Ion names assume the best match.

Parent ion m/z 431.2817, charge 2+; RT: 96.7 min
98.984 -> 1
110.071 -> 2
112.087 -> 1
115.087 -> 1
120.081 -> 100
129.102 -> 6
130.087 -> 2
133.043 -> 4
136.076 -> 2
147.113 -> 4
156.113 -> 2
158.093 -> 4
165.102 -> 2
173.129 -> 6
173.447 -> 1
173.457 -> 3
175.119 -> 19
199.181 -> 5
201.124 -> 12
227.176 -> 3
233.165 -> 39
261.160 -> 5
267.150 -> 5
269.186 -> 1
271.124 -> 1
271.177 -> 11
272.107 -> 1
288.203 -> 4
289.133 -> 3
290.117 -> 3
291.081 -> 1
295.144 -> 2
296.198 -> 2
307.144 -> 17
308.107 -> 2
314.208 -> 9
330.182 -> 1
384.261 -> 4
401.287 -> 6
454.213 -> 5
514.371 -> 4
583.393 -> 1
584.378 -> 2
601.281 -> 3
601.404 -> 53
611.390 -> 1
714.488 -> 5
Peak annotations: imm R-NH3 (112.087) | imm F (120.081) | y(1)-NH3 (158.093) | internal LS-CO (173.129) | y(1) (175.119) | internal LI-CO (199.181) | internal LS (201.124) | internal LI (227.176) | a(2) (233.165) | b(2) (261.160) | y(2)-NH3 (271.177) | y(2) (288.203) | internal LSL-H2O (296.198) | internal LSL (314.208) | b(3)-H2O (330.182) | y(3)-NH3 (384.261) | y(3) (401.287) | y(4) (514.371) | y(5)-H2O (583.393) | y(5)-NH3 (584.378) | y(5) (601.404) | y(6) (714.488)
Leading candidate: FLSLILR
Reliability: 95%
Also possible: FISLILR (5%)
Mods: none
Chemical formula: C42H72N10O9
Calculated monoisotopic mass: 860.5484 Da
Precursor error: +0.5 ppm
Bond coverage: 6 of 6
Residues the ladder does not order: none

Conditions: Organism(s): Fusobacterium nucleatum subsp. nucleatum ATCC 23726. Recorded for this sample: strain: ATCC 23726; material: cells; genome: NZ_CP028109.1. Digestion of the proteins employed trypsin. Acquisition details: instrument Orbitrap Fusion, fragmentation HCD.